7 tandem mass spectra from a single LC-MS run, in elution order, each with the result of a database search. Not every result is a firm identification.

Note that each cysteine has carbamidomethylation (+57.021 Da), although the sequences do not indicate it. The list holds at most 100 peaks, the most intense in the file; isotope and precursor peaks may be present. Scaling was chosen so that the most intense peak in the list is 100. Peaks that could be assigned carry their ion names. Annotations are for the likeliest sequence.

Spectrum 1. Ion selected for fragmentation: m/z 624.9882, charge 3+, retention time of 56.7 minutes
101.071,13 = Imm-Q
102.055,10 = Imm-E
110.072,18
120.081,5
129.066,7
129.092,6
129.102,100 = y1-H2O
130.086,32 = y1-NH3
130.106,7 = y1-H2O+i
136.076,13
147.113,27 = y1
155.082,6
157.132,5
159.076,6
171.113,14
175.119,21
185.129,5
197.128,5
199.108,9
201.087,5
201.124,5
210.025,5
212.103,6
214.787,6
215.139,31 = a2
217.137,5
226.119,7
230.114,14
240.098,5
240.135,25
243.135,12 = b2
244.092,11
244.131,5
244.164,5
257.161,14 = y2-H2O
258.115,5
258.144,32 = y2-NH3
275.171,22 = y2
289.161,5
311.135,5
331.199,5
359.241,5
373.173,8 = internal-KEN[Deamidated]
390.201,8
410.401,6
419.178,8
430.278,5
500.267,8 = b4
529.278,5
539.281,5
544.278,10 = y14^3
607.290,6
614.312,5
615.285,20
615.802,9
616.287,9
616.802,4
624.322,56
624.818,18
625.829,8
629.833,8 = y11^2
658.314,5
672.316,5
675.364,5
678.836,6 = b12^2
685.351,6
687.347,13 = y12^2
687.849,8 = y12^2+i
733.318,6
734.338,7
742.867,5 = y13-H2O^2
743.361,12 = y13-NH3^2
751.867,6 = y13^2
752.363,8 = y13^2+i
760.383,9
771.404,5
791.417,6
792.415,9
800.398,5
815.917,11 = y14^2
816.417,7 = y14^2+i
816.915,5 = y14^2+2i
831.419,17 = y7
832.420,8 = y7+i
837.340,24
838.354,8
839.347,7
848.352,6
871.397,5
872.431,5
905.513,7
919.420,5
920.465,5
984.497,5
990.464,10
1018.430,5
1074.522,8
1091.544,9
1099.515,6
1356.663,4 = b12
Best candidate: IEKEN[Deamidated]ALDKGEQLEQK
How sure: about even
Also possible: n/a

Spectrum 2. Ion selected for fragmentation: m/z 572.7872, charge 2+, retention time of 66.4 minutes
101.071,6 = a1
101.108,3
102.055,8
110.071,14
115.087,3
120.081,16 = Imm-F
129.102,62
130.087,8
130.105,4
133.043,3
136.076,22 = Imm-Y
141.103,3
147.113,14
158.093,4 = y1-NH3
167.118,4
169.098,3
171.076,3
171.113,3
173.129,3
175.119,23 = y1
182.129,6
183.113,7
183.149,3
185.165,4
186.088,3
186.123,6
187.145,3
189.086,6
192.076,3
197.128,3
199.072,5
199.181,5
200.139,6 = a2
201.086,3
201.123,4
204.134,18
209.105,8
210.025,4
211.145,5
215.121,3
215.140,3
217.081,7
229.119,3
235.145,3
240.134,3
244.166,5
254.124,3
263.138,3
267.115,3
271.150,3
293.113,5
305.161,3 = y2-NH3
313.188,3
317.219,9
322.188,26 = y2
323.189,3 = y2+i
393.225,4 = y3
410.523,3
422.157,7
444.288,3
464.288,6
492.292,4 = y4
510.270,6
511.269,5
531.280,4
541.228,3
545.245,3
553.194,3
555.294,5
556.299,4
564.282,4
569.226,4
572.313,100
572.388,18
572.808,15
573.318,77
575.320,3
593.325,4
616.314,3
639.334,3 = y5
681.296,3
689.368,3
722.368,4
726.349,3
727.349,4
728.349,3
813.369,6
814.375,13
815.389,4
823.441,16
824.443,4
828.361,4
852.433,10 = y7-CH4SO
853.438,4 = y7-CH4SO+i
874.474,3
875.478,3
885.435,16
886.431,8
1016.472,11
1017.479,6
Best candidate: QVYNM[Oxidation]VAFR with an M+1 precursor
How sure: highly likely
Also possible: n/a

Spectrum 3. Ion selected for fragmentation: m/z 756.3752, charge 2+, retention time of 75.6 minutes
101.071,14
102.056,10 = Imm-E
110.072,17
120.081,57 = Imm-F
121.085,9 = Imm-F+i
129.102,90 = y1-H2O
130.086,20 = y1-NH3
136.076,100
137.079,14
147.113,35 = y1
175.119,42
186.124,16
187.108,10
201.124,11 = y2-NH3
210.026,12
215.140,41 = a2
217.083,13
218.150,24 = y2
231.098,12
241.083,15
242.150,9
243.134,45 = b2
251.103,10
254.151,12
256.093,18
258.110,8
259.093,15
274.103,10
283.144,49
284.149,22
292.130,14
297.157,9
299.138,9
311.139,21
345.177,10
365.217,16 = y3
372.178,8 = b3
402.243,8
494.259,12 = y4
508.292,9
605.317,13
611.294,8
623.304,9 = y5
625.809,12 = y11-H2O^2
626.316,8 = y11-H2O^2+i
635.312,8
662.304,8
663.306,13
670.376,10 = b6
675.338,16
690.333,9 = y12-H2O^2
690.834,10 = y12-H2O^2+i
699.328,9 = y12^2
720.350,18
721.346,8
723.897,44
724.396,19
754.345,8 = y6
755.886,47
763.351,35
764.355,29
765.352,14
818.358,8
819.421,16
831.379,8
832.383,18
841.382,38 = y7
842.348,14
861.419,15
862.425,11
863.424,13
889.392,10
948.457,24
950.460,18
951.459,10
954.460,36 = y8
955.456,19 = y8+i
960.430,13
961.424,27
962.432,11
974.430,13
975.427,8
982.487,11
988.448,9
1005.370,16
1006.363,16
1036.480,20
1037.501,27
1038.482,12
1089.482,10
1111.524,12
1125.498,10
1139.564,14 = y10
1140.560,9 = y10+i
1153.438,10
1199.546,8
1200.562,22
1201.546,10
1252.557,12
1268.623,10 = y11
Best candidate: LEEGKLSMEEFAK with an M+1 precursor
How sure: almost certain
Also possible: n/a

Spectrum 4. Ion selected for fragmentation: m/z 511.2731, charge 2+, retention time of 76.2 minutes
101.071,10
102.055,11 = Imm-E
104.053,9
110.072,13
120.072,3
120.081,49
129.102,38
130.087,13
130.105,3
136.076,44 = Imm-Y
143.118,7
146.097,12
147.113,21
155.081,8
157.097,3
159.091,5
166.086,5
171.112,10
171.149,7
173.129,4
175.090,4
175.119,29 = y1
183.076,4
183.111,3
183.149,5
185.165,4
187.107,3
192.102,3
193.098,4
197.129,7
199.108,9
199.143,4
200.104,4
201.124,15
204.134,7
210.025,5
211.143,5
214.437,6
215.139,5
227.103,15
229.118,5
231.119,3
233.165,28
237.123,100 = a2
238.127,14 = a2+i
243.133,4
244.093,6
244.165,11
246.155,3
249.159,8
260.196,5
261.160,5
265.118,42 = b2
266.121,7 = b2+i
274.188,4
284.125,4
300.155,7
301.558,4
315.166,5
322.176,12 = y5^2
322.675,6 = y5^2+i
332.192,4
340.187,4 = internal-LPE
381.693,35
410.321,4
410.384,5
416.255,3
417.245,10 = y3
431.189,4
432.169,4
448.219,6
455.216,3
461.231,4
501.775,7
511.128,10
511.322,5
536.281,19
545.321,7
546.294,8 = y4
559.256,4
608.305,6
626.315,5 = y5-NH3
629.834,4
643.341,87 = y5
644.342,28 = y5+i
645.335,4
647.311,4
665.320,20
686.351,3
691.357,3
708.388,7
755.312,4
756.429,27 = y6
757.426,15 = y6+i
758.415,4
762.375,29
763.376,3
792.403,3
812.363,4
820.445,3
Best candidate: TYLPEIER with an M+1 precursor
How sure: almost certain
Also possible: n/a

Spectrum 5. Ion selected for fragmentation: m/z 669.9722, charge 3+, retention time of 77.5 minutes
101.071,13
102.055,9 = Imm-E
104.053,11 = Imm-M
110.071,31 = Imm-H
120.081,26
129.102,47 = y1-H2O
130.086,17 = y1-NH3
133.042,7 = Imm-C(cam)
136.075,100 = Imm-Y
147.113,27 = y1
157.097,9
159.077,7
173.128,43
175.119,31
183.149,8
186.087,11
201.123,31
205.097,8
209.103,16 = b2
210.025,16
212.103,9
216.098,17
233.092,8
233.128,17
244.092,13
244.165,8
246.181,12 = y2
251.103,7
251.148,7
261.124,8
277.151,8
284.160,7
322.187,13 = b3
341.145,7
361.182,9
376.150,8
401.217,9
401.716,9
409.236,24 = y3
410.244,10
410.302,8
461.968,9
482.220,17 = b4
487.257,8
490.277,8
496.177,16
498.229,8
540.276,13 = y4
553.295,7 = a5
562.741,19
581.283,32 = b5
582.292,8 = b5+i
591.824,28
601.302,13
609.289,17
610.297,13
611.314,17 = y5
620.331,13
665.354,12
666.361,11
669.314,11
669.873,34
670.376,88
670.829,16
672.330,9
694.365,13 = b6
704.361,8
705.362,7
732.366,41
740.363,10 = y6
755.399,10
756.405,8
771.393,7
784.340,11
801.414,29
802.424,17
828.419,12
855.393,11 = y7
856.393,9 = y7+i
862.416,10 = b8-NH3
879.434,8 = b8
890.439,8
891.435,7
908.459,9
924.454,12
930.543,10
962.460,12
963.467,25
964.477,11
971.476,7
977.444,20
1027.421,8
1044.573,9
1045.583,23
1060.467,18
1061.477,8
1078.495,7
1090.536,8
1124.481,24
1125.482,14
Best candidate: AHLCVLANNCDEAMYVK
How sure: almost certain
Also possible: n/a

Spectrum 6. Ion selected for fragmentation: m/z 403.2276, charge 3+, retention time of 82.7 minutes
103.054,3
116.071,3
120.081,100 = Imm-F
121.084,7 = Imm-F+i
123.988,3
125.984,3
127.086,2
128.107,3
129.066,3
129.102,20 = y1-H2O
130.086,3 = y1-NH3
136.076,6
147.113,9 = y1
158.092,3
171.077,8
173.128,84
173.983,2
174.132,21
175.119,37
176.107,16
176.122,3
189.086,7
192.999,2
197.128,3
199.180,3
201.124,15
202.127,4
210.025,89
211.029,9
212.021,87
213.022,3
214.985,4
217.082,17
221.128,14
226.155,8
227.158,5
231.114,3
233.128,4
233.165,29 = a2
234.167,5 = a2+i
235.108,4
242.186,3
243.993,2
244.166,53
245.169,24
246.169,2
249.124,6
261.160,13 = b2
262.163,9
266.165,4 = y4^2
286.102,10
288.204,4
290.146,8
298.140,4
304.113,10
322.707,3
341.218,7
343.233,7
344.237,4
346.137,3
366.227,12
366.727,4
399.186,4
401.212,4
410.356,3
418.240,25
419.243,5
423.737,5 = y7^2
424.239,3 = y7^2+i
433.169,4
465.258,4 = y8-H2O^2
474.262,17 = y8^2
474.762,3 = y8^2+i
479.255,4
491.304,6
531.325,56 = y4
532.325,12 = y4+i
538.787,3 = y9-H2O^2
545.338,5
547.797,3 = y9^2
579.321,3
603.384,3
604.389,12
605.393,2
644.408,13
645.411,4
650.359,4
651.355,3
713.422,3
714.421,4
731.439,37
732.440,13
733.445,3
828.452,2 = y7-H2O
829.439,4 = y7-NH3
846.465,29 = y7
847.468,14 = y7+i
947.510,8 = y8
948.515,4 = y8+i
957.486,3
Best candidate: LFTSVEN[Deamidated]LRK
How sure: highly likely
Also possible: n/a

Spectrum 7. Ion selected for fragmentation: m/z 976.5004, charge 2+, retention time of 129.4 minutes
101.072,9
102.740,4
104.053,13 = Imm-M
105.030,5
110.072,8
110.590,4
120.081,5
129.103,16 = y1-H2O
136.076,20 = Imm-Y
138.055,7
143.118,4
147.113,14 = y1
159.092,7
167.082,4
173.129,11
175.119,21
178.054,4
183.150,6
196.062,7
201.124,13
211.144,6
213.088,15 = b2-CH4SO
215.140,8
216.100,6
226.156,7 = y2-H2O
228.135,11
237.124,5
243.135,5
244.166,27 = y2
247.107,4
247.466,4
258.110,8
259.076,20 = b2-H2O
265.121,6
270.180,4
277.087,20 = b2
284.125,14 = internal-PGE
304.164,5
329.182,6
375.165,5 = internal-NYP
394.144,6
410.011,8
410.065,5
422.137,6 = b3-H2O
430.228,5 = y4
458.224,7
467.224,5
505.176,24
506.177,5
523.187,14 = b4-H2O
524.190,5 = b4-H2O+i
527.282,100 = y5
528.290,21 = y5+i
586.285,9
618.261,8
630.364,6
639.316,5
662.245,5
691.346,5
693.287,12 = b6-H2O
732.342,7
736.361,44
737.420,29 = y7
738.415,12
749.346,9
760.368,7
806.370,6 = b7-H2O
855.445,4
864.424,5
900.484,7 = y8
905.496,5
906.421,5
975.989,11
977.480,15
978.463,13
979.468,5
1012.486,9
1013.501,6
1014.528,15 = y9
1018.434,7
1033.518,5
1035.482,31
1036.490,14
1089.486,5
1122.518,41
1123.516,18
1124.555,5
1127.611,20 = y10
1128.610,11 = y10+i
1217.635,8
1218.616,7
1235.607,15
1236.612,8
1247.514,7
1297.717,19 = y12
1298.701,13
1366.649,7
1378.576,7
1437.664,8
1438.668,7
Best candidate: EM[Oxidation]YTLGIINYPIPGEPK with an M+1 precursor
How sure: almost certain
Also possible: n/a

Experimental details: This sample is of Dreissena rostriformis bugensis origin. Sample conditions: material: digestive gland. The sample was digested using trypsin. The experiment used Q Exactive HF-X as its mass spectrometer.